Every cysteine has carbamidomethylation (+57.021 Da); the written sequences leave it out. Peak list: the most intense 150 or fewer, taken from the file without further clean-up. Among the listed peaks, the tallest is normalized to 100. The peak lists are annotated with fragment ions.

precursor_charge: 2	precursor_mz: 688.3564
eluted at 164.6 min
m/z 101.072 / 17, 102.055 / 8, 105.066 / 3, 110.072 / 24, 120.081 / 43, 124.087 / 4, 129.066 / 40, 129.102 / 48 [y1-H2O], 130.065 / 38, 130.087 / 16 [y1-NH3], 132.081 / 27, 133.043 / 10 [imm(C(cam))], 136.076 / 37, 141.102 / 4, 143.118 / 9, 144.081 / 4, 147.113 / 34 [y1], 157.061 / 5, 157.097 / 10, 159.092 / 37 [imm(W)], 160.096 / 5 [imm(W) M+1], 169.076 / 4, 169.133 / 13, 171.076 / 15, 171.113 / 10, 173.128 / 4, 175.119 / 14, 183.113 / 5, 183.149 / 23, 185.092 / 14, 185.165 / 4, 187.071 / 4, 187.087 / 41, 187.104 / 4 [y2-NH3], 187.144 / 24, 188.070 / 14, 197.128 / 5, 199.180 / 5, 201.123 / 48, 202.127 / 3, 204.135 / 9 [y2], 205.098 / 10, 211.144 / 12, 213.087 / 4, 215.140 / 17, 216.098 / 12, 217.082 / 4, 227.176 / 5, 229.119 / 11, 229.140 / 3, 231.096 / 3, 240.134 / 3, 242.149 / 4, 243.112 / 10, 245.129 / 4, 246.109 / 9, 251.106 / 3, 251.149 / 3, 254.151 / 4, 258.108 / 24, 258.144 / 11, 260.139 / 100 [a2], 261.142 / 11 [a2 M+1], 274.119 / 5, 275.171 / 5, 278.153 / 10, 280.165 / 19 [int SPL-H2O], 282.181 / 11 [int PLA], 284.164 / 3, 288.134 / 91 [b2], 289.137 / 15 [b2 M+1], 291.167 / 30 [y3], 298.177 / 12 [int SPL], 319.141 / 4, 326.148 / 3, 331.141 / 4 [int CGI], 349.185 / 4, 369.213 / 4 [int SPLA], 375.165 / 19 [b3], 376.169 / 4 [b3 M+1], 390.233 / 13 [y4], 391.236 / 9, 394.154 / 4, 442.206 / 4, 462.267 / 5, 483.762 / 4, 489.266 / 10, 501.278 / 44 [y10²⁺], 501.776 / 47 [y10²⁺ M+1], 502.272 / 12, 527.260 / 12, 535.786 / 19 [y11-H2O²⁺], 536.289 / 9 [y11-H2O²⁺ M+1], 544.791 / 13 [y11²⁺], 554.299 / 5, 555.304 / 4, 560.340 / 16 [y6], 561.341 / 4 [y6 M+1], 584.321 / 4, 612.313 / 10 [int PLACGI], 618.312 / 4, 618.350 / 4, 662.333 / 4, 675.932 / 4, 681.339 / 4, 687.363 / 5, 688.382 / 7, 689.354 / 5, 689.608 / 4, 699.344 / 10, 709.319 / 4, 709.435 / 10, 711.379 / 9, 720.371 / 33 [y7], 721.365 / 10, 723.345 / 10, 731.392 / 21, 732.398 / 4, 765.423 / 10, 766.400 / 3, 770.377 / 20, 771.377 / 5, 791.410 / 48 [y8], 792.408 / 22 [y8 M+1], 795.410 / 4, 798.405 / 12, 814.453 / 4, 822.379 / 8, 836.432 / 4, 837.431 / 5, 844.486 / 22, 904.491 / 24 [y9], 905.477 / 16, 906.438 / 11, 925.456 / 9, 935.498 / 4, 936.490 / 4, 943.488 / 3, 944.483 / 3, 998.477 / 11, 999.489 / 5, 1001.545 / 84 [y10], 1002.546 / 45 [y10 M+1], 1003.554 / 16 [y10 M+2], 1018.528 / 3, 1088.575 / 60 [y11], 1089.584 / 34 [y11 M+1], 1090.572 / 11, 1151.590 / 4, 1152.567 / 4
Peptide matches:
1. TWSPLACGIVSGK (99%)
Molecular formula: C61H98N16O18S; Observed mass: 1374.698 Da

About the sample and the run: Source organism: Homo sapiens. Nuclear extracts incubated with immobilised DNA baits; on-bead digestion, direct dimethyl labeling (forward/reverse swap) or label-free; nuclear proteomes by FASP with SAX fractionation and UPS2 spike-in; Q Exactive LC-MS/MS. Sample conditions: material: peripheral blood mononuclear cell nuclear extract; treatment: none (nuclear proteome); extract: nuclear extract, FASP digest; method: label-free, UPS2 spike-in. Fragment ions were generated by HCD.